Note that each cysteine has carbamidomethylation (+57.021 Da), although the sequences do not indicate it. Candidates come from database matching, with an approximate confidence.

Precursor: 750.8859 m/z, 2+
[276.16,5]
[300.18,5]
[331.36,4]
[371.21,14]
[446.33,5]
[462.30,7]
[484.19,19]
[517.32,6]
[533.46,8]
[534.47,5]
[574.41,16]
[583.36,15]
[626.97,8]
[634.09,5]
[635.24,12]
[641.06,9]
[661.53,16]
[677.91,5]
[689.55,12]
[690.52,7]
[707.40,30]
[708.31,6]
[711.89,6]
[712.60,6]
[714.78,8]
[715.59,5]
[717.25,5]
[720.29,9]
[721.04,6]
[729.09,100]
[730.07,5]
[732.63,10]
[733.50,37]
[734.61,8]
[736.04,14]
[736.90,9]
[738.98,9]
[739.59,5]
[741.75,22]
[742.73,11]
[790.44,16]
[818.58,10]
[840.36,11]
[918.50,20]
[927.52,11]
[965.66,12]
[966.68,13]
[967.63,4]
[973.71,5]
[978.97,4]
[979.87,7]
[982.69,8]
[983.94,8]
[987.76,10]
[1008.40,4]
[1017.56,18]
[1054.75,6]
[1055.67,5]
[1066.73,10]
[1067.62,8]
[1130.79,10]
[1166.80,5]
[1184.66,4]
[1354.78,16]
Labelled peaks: 300.18 (b3+); 371.21 (b4+); 446.33 (y4+); 484.19 (b5+); 517.32 (y5+); 574.41 (y6+); 583.36 (b6+); 661.53 (y7+); 741.75 (p-H2O++); 790.44 (y8+); 840.36 (b8+); 918.50 (y9+); 927.52 (b9+); 1017.56 (y10+); 1130.79 (y11+); 1184.66 (y12-NH3+); 1354.78 (b14+)
First choice: (carb)-NAAAIVQESGADALK
Confidence in the match: good
Calculated monoisotopic mass: 1499.7580 Da | Error: -0.5 ppm | Intensity explained: 31% | Bond coverage: 10 of 14 | Protein: 3-methyl-2-oxobutanoate hydroxymethyltransferase (panB, P52996) | Location: 98-112 | Organism: Bacillus subtilis | Observed mass: 1499.757 Da | Order not fixed by the main ion series: N1-A3, D12-L14

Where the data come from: Species of origin: Bacillus subtilis subsp. subtilis str. 168. The sample: strain: 168 trp+; material: cells; extract: Lys-C digest; method: LTQ Orbitrap Elite, CID. Method used for fragmentation: CID. Low-resolution MS/MS; allow 0.5 m/z on fragment masses.